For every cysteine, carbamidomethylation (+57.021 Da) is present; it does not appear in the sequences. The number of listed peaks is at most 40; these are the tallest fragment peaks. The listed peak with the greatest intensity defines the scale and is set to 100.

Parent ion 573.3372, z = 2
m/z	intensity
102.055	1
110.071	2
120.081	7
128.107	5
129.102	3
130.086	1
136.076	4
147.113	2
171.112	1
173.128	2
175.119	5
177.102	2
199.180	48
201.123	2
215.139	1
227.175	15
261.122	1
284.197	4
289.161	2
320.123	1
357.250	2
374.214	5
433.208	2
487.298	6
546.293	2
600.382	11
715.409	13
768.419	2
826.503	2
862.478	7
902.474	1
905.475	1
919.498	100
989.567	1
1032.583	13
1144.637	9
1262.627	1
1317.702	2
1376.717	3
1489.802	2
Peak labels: 175.119 is y1 +R; 374.214 is y3 +AQ; 487.298 is y4 +L; 600.382 is y5 +L; 715.409 is y6 +D; 862.478 is y7 +F; 919.498 is y8 +G; 1032.583 is y9 +I; 227.175 is b2 +II; 284.197 is b3 +G; 546.293 is b5 +FD; 902.474 is y8-NH3; 199.180 is a2; 171.112 is int(IG); 320.123 is int(GFD); 433.208 is int(IGFD); 120.081 is F immonium
What it could be: {"IIGFDLLAQR": 0.99}
PTMs: none | Calculated monoisotopic mass: 1144.6604 Da | Backbone bonds with an ion: 8 of 9 | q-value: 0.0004 | Measured neutral mass: 1144.660 Da | Order not shown by the fragments: A8-Q9

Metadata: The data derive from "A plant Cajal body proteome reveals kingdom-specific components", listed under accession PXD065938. The sample material stems from Nicotiana benthamiana. Sample conditions: material: leaf nuclear fractions and isolated Cajal bodies; extract: fluorescence-activated sorted nuclei and particles, crosslink reversed; method: label-free, Orbitrap Exploris 480, top20 HCD; pooled peak list. Cleavage enzyme: trypsin. Peaks come from MaxQuant's processed lists, in which most multiply charged fragments are given as 1+.